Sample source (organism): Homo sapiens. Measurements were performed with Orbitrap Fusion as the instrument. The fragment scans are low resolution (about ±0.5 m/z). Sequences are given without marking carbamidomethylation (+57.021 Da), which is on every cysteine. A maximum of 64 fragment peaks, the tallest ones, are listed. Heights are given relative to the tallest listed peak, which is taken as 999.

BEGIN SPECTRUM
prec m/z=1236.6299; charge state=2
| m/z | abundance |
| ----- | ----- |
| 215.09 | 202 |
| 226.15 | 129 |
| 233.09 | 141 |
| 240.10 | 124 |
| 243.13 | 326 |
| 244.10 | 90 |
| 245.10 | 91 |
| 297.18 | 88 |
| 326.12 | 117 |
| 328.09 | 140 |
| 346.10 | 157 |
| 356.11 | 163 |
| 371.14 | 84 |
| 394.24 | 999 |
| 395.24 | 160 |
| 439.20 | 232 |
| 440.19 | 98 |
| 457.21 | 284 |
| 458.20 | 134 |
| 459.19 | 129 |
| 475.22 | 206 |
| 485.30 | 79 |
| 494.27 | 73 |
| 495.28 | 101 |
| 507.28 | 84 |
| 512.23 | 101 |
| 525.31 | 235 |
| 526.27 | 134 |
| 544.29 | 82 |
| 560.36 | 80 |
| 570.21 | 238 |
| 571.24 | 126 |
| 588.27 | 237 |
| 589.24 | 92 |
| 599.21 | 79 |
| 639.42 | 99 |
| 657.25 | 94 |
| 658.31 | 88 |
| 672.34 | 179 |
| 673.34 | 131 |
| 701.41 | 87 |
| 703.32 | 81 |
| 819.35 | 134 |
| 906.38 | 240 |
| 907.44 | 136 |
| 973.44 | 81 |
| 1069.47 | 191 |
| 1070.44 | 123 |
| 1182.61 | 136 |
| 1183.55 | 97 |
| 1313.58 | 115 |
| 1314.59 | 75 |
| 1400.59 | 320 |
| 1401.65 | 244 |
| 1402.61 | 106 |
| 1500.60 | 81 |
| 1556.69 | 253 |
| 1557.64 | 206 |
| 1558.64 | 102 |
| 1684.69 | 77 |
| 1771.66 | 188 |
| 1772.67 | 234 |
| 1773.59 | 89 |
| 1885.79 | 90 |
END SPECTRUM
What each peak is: 226.15 -> y2, 297.18 -> y3, 394.24 -> y4, 525.31 -> y5, 672.34 -> y6, 819.35 -> y7, 906.38 -> y8, 1069.47 -> y9, 1182.61 -> y10, 1313.58 -> y11, 657.25 -> y11^2, 1400.59 -> y12, 1556.69 -> y14, 1684.69 -> y15, 243.13 -> b2, 356.11 -> b3, 457.21 -> b4, 588.27 -> b5, 701.41 -> b6, 973.44 -> b9, 507.28 -> y5-H2O, 439.20 -> b4-H2O, 570.21 -> b5-H2O, 215.09 -> a2, 328.09 -> a3, 560.36 -> a5, 395.24 -> y4+i, 589.24 -> b5+i, 907.44 -> y8+i, 1070.44 -> y9+i, 1183.55 -> y10+i, 1314.59 -> y11+i, 1401.65 -> y12+i, 1557.64 -> y14+i
Shortlist:
* LEITMLSQGVSMLYSFFMPAAK[+8.0142] (confidence 99%)
Mods: a heavy SILAC label on K22 | Molecular formula: C107[13C]6H178N22[15N]2O31S3 | Error: +2.4 ppm | Intensity explained: 65% | Taxon: Homo sapiens